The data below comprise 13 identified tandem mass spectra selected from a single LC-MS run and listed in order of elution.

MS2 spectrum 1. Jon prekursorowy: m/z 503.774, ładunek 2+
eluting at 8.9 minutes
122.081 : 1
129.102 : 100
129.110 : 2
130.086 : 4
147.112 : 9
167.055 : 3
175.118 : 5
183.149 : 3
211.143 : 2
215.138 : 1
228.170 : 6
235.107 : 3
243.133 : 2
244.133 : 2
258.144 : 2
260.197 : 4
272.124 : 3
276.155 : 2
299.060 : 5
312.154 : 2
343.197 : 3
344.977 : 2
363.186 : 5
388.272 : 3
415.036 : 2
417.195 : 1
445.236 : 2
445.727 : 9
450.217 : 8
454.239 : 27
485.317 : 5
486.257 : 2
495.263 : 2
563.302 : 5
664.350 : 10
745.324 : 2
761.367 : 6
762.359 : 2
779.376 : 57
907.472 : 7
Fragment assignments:
y1 147.11
y2 276.16
y3 363.19
y4 450.22
y5 563.30
y6 664.35
y7 779.38
y8 907.47
y8++ 454.24
b2 228.17
b3 343.20
y1-H2O 129.10
y1-NH3 130.09
y2-H2O 258.14
y7-H2O 761.37
y8-H2O++ 445.24
y8-NH3++ 445.73
b2-NH3 211.14
precursor-NH3++ 495.26
int. TL 215.14
int. DTLS 417.20
Suggested sequence: VKDTLSSEK
Estimated confidence: very high, 99%
Mods: none | Share of listed intensity explained: 84% | Bond coverage: 8 of 8

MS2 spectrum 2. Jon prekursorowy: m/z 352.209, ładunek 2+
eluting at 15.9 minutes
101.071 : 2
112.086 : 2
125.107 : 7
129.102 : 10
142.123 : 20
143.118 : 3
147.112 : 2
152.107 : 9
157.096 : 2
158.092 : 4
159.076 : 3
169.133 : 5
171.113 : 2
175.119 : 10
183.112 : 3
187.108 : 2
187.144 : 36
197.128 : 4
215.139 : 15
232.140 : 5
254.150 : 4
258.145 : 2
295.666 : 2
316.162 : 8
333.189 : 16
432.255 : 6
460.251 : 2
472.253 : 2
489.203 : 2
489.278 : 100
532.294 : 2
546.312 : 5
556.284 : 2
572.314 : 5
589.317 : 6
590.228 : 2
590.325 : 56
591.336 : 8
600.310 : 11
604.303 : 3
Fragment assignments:
y1 175.12
y2 232.14
y3 333.19
y4 432.26
y5 489.28
y6 590.33
y6++ 295.67
b2 215.14
y1-NH3 158.09
y3-NH3 316.16
y5-NH3 472.25
y6-H2O 572.31
b2-H2O 197.13
b3-H2O 254.15
a2 187.14
int. GV-CO 129.10
int. GV 157.10
int. TG 159.08
int. TGV 258.15
imm(R-NH3) 112.09
Suggested sequence: LTGVTGR
Estimated confidence: very high, 99%
Mods: none | Share of listed intensity explained: 75% | Bond coverage: 6 of 6 | Taxon: Marchantia polymorpha

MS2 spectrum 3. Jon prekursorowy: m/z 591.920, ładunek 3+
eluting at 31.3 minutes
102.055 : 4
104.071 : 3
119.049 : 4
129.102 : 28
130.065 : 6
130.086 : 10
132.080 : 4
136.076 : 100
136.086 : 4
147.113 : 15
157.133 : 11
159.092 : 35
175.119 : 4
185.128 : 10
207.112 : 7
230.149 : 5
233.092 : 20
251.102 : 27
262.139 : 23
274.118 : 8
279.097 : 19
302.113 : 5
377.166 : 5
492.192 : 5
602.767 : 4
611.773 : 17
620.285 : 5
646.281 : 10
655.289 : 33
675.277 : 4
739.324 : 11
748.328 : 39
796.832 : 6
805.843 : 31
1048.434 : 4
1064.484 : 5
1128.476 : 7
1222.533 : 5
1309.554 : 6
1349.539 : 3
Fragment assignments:
y1 147.11
y2 262.14
y3 377.17
y4 492.19
y5 620.29
y10 1222.53
y10++ 611.77
y11++ 655.29
y12++ 748.33
y13++ 805.84
b2 279.10
y1-H2O 129.10
y1-NH3 130.09
y10-H2O++ 602.77
y11-H2O++ 646.28
y12-H2O++ 739.32
y13-H2O++ 796.83
a2 251.10
int. WS 274.12
int. DW 302.11
imm(E) 102.06
imm(Y) 136.08
imm(W) 159.09
Suggested sequence: YDWSSEEEKKDDDK
Estimated confidence: very high, 99%
Mods: none | Share of listed intensity explained: 81% | Bond coverage: 9 of 13 | Taxon: Marchantia polymorpha

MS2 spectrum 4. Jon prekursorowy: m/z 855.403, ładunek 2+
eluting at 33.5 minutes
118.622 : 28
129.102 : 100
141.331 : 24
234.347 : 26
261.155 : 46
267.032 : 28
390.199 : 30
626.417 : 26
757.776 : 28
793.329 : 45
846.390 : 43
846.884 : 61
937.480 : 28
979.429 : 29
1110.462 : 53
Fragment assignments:
y2 261.16
y3 390.20
y7 793.33
y9 979.43
y10 1110.46
y1-H2O 129.10
precursor-H2O++ 846.39
precursor-NH3++ 846.88
Suggested sequence: KTGAEIMSVSNSDENK
Estimated confidence: high, 90%
Mods: none | Share of listed intensity explained: 69% | Bond coverage: 5 of 15 | Taxon: Marchantia polymorpha

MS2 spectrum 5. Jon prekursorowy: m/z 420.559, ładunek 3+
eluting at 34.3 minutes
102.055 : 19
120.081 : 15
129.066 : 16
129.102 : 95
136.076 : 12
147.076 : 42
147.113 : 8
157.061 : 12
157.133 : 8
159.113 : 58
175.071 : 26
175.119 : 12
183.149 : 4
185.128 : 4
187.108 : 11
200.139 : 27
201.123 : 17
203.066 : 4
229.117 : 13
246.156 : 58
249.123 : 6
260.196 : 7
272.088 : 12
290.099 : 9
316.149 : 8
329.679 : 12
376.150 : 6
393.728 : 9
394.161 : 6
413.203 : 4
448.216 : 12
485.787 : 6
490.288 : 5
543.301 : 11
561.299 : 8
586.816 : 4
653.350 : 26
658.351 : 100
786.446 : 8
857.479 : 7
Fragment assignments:
y1 175.12
y2 246.16
y4 448.22
y5 561.30
y6 658.35
y6++ 329.68
y7 786.45
y7++ 393.73
y8 857.48
y9++ 485.79
y10++ 543.30
y11++ 586.82
b2 175.07
b3 290.10
b2-H2O 157.06
b3-H2O 272.09
a2 147.08
int. LA-CO 157.13
int. LA 185.13
int. AK 200.14
int. LS 201.12
int. SD 203.07
int. DL 229.12
int. SDL 316.15
int. PLSD 413.20
Suggested sequence: SSDLAKPLSDAR
Estimated confidence: very high, 99%
Mods: none | Share of listed intensity explained: 60% | Bond coverage: 10 of 11 | Taxon: Marchantia polymorpha

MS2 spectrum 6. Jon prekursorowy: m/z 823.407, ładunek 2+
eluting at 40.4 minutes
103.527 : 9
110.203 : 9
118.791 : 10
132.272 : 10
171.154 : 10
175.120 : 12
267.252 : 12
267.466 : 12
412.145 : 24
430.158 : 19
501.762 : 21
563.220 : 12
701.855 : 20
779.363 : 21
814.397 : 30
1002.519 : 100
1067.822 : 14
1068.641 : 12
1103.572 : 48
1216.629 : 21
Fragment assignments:
y1 175.12
y9 1002.52
y9++ 501.76
y10 1103.57
y11 1216.63
y13++ 701.86
b4 430.16
b4-H2O 412.15
precursor-H2O++ 814.40
Suggested sequence: ENGEITPSSAIDKER
Estimated confidence: high, 90%
Mods: none | Share of listed intensity explained: 69% | Bond coverage: 5 of 14

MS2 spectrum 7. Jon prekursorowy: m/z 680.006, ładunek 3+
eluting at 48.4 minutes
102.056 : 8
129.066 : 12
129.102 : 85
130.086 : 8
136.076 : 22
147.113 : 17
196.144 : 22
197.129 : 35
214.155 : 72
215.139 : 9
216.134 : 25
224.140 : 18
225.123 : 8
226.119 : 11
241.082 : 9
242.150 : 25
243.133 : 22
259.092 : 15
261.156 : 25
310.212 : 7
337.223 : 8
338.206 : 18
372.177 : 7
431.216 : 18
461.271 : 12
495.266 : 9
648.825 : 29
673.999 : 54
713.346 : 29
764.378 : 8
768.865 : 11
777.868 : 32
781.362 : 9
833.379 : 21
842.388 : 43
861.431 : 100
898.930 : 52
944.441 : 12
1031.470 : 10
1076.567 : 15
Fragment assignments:
y1 147.11
y2 261.16
y4 461.27
y7 764.38
y8 861.43
y8++ 431.22
y9++ 495.27
y10 1076.57
y12++ 648.83
y13++ 713.35
y14++ 777.87
y15++ 842.39
y16++ 898.93
b2 242.15
y1-H2O 129.10
y1-NH3 130.09
y14-H2O++ 768.87
y15-H2O++ 833.38
b2-H2O 224.14
b2-NH3 225.12
b3-H2O 337.22
b3-NH3 338.21
b8-H2O 944.44
b9-H2O 1031.47
a2 214.16
precursor-H2O+++ 674.00
int. IE-CO 215.14
int. SK 216.13
int. EE-H2O 241.08
int. IE 243.13
int. EE 259.09
int. IEE 372.18
imm(E) 102.06
imm(Y) 136.08
Suggested sequence: QIIEEEGYSKPSSESLNK
Estimated confidence: very high, 99%
Mods: none | Share of listed intensity explained: 90% | Bond coverage: 12 of 17

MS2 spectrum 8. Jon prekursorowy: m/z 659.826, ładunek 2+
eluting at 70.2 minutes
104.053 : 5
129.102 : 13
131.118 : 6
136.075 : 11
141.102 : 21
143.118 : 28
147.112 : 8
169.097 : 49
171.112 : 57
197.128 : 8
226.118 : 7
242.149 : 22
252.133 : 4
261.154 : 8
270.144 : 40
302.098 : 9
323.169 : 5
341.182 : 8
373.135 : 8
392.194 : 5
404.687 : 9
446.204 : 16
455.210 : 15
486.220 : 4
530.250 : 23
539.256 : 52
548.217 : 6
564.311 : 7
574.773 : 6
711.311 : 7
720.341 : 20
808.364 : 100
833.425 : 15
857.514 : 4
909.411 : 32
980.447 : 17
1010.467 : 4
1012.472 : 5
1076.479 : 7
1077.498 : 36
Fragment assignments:
y1 147.11
y2 261.15
y3 392.19
y6 711.31
y7 808.36
y7++ 404.69
y8 909.41
y8++ 455.21
y9 980.45
y10 1077.50
y11++ 574.77
b2 171.11
b3 242.15
y1-H2O 129.10
y8-H2O++ 446.20
y10-H2O++ 530.25
a2 143.12
int. AP-CO 141.10
int. AP 169.10
int. PAT-H2O 252.13
int. PAT 270.14
int. APAT 341.18
int. PGDFM 548.22
imm(M) 104.05
Suggested sequence: GLAPATPGDFMNK
Estimated confidence: very high, 99%
Mods: none | Share of listed intensity explained: 76% | Bond coverage: 9 of 12

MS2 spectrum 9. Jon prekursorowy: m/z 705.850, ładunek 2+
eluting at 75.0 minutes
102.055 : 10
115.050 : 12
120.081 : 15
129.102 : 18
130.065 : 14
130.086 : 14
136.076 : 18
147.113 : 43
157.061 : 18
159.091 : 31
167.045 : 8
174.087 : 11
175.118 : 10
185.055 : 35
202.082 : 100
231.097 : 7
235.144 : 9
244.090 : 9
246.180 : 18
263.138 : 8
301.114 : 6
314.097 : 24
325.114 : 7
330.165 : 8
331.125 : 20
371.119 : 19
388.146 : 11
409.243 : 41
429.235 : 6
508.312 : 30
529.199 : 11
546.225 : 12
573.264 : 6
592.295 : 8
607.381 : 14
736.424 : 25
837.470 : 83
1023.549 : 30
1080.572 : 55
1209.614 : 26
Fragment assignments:
y1 147.11
y2 246.18
y3 409.24
y4 508.31
y5 607.38
y6 736.42
y7 837.47
y8 1023.55
y9 1080.57
y10 1209.61
b2 202.08
b3 331.13
b4 388.15
y1-H2O 129.10
y1-NH3 130.09
b2-NH3 185.06
b3-NH3 314.10
b4-NH3 371.12
a2 174.09
int. TE 231.10
int. VY-CO 235.14
int. NE 244.09
int. VY 263.14
int. NEG 301.11
int. TEV 330.17
int. TEVV 429.24
imm(E) 102.06
imm(Y) 136.08
imm(W) 159.09
Suggested sequence: SNEGWTEVVYVK
Estimated confidence: very high, 99%
Mods: none | Share of listed intensity explained: 86% | Bond coverage: 10 of 11 | Taxon: Marchantia polymorpha

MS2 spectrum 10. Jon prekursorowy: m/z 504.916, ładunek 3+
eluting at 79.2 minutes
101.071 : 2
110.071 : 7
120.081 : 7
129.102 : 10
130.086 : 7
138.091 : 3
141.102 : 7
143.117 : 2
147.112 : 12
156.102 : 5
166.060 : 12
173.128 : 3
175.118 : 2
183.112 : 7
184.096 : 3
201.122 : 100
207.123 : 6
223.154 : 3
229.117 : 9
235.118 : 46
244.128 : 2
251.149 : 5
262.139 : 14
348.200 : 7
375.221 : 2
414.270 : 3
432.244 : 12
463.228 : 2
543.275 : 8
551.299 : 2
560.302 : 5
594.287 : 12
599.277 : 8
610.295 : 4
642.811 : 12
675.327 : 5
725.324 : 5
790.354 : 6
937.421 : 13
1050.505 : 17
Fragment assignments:
y1 147.11
y2 262.14
y3 375.22
y4 432.24
y5 560.30
y6 675.33
y7 790.35
y8 937.42
y9 1050.51
y10++ 594.29
y11++ 642.81
b2 229.12
b4 463.23
y1-H2O 129.10
y1-NH3 130.09
y2-H2O 244.13
y5-NH3 543.28
a2 201.12
int. PH-CO 207.12
int. HL-CO 223.15
int. PH 235.12
int. HL 251.15
int. LPH 348.20
int. PHLFD 610.30
int. PHLFDD 725.32
imm(Q) 101.07
imm(H) 110.07
imm(F) 120.08
Suggested sequence: DLPHLFDDQGIDK
Estimated confidence: very high, 99%
Mods: none | Share of listed intensity explained: 86% | Bond coverage: 11 of 12 | Taxon: Marchantia polymorpha

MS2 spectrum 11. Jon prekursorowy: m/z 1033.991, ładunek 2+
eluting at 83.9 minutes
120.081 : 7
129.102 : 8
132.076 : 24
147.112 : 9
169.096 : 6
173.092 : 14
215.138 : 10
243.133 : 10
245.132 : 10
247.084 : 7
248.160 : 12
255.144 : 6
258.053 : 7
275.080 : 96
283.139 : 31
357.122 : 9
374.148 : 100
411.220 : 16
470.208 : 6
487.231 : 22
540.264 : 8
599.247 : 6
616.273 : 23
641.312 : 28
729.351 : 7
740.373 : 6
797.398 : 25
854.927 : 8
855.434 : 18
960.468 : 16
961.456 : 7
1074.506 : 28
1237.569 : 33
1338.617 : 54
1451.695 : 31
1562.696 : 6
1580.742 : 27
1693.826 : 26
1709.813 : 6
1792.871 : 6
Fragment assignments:
y1 147.11
y2 248.16
y3 411.22
y4 540.26
y5 641.31
y6 740.37
y7 797.40
y8 960.47
y9 1074.51
y10 1237.57
y11 1338.62
y12 1451.70
y13 1580.74
y14 1693.83
b2 275.08
b3 374.15
b4 487.23
b5 616.27
b6 729.35
y1-H2O 129.10
b2-NH3 258.05
b3-NH3 357.12
b4-NH3 470.21
b5-NH3 599.25
a2 247.08
int. LT 215.14
int. LE 243.13
Suggested sequence: NC[Carbamidomethyl]VLELTYNYGVTEYTK
Estimated confidence: very high, 99%
Mods: carbamidomethylation on C2 | Share of listed intensity explained: 81% | Bond coverage: 15 of 16 | Taxon: Marchantia polymorpha

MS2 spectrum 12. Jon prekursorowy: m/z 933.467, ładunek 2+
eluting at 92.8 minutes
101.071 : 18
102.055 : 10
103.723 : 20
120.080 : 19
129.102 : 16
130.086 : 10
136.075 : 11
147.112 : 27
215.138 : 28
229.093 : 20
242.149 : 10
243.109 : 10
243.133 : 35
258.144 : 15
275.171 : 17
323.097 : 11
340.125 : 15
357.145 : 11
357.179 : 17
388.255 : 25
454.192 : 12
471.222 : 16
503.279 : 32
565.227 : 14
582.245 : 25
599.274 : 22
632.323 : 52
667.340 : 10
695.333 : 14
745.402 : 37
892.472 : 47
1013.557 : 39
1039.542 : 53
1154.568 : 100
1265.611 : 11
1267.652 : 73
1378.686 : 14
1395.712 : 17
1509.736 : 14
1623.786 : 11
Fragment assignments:
y1 147.11
y2 275.17
y3 388.26
y4 503.28
y5 632.32
y6 745.40
y7 892.47
y8 1039.54
y9 1154.57
y10 1267.65
y11 1395.71
y12 1509.74
y13 1623.79
b2 243.13
b3 357.18
b4 471.22
b5 599.27
y1-H2O 129.10
y1-NH3 130.09
y2-NH3 258.14
y11-NH3 1378.69
b4-NH3 454.19
b5-NH3 582.25
b6-NH3 695.33
a2 215.14
int. NN 229.09
int. QL 242.15
int. NQ 243.11
imm(Q) 101.07
imm(E) 102.06
imm(F) 120.08
Suggested sequence: LENNQLDFFIEDLQK
Estimated confidence: very high, 99%
Mods: none | Share of listed intensity explained: 85% | Bond coverage: 13 of 14

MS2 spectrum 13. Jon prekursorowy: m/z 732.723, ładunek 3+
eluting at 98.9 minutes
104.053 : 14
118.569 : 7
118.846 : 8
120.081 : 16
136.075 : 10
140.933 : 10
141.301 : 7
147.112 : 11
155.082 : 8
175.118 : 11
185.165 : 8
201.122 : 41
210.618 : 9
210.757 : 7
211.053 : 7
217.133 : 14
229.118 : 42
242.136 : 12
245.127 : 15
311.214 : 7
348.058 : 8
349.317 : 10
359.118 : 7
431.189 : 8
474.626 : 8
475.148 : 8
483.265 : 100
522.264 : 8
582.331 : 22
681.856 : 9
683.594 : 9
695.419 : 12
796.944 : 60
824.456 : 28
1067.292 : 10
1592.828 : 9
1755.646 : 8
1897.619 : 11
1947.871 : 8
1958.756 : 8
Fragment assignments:
y1 175.12
y4 483.27
y4++ 242.14
y5 582.33
y6 695.42
y7 824.46
y14++ 796.94
b2 229.12
a2 201.12
int. PG 155.08
int. PF-CO 217.13
int. PF 245.13
imm(M) 104.05
imm(F) 120.08
imm(Y) 136.08
Suggested sequence: DLMPFPPGYQLLELVPPNR
Estimated confidence: high, 90%
Mods: none | Share of listed intensity explained: 66% | Bond coverage: 7 of 18

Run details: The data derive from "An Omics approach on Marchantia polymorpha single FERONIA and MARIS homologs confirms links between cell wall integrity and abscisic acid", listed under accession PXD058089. The biological material was derived from Marchantia polymorpha. Sample details: run type: fraction series; material: thallus with rhizoids; pooled conditions: Tak-1, Tak-2, Mpfer-1, Mpmri-1; extract: strong cation exchange fractionation; fraction: SCX fraction 6. Digest: trypsin. Instrument: Q Exactive Plus; fragmentation: HCD.